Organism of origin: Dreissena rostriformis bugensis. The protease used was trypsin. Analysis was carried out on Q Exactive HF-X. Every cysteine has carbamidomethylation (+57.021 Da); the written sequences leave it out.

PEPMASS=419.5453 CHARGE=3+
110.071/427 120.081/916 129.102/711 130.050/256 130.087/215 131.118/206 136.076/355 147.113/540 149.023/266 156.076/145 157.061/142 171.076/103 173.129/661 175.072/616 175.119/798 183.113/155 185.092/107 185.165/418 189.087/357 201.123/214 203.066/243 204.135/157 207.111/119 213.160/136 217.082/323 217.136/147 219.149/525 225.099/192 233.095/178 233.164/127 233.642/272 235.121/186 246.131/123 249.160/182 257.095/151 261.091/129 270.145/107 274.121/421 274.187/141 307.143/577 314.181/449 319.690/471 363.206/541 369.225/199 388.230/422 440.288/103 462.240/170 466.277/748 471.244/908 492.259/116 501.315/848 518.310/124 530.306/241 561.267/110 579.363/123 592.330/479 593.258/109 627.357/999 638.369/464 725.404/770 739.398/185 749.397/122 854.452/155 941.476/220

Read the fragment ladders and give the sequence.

The uncharged mass of the precursor at m/z 419.5453 (3+) is 1255.614 Da.

y-ion series, C-terminus onward, starting at 19.018 (water plus a proton):
y1 175.119: +156.101 = R
y2 274.187: +99.068 = V
y3 388.230: +114.043 = N
y4 501.315: +113.085 = L/I
y5 638.369: +137.054 = H
y6 725.404: +87.035 = S
y7 854.452: +129.048 = E
y8 941.476: +87.024 = S
Subtract the last y ion from the whole peptide (MH+): 315.15 = residues not identified by this step

Sequence with mass gaps: <315.15>SESHLNVR. L stands for leucine or isoleucine, which have the same mass.

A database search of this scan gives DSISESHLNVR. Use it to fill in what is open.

315.15: DSI, 315.143 by calculation
The peptide's calculated mass is 1255.616 Da.

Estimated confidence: 0.99
Labelled peaks: [(110.071, "Imm-H"), (175.072, "a2"), (175.119, "y1"), (203.066, "b2"), (274.187, "y2"), (319.690, "y5++"), (363.206, "y6++"), (388.230, "y3"), (462.240, "y8-H2O++"), (471.244, "y8++"), (501.315, "y4"), (638.369, "y5"), (725.404, "y6"), (854.452, "y7"), (941.476, "y8")]